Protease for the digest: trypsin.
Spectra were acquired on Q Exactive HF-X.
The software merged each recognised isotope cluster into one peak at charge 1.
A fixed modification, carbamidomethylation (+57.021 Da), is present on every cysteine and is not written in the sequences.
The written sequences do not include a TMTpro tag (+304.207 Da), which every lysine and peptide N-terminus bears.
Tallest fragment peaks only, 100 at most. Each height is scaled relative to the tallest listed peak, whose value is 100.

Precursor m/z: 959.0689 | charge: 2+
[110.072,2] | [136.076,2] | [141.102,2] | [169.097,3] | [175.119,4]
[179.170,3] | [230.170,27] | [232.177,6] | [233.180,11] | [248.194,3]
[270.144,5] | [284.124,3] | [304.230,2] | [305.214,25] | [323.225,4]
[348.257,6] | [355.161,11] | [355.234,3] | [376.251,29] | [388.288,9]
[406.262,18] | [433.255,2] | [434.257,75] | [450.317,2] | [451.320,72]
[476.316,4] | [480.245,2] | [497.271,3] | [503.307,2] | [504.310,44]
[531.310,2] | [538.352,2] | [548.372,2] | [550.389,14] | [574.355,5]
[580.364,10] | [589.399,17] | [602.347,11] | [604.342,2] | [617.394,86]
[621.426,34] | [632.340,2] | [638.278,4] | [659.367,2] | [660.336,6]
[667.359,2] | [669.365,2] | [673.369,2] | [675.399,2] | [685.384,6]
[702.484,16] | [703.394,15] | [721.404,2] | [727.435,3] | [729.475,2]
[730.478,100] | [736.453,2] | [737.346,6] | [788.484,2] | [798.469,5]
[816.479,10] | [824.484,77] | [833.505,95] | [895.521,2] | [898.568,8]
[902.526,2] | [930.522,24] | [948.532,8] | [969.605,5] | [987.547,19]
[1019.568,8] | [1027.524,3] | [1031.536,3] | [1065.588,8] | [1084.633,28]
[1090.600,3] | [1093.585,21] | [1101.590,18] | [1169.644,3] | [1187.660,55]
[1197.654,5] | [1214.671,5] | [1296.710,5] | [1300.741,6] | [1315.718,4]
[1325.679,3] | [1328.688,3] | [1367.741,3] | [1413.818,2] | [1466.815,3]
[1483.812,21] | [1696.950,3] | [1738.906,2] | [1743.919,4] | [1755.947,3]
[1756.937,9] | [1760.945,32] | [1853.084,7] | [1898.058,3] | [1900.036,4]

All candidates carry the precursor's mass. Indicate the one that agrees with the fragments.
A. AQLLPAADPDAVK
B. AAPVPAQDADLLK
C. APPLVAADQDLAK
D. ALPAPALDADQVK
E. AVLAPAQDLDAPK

Candidate A: AQLLPAADPDAVK.

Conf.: 99%
Explained peaks: 141.102 -> int. PA-28 | 169.097 -> int. PA | 284.124 -> int. ADP | 305.214 -> cleaved tag | 348.257 -> a1 | 355.161 -> int. PAAD | 355.234 -> int. QLL | 376.251 -> b1 | 451.320 -> y1 | 476.316 -> a2 | 504.310 -> b2 | 550.389 -> y2 | 589.399 -> a3 | 617.394 -> b3 | 621.426 -> y3 | 702.484 -> a4 | 730.478 -> b4 | 736.453 -> y4 | 816.479 -> y5-17 | 833.505 -> y5 | 898.568 -> b6 | 930.522 -> y6-18 | 948.532 -> y6 | 969.605 -> b7 | 1019.568 -> y7 | 1084.633 -> b8 | 1090.600 -> y8 | 1169.644 -> y9-18 | 1187.660 -> y9 | 1296.710 -> b10 | 1300.741 -> y10 | 1367.741 -> b11 | 1413.818 -> y11 | 1466.815 -> b12